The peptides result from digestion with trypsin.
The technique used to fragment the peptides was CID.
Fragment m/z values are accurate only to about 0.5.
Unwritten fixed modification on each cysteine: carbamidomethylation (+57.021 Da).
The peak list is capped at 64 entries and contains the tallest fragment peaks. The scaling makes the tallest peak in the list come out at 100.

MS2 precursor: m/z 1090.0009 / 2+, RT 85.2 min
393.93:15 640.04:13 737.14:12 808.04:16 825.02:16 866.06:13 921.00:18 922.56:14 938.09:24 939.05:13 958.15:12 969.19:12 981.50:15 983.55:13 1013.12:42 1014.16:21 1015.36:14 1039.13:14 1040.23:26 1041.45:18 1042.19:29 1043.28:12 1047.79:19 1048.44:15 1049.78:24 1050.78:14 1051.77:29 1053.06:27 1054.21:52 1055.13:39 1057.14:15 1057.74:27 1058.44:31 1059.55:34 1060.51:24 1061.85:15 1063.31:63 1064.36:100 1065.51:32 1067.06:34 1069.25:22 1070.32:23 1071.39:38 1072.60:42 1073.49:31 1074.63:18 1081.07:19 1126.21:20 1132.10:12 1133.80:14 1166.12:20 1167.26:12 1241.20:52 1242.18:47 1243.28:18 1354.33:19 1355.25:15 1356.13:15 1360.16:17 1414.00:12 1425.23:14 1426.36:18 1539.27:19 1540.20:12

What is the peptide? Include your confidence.
DYDVFNALDIM[Oxidation]ENESFLK (confidence 99%)

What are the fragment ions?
[(737.14, "y6"), (866.06, "y7"), (1013.12, "y8"), (1126.21, "y9"), (1241.20, "y10"), (1354.33, "y11"), (393.93, "b3"), (640.04, "b5"), (825.02, "b7"), (938.09, "b8"), (1053.06, "b9"), (1166.12, "b10"), (808.04, "b7-NH3"), (921.00, "b8-NH3"), (1425.23, "y12 or b12-NH3"), (1539.27, "y13 or b13-NH3"), (939.05, "b8 isotope"), (1014.16, "y8 isotope"), (1167.26, "b10 isotope"), (1242.18, "y10 isotope"), (1355.25, "y11 isotope")]

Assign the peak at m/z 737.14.
Identity of m/z 737.14: y6 - the last 6 residues (NESFLK), charge 1+.

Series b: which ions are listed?
b3, b5, b7, b8, b9 and b10.

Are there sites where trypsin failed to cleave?
No missed cleavages.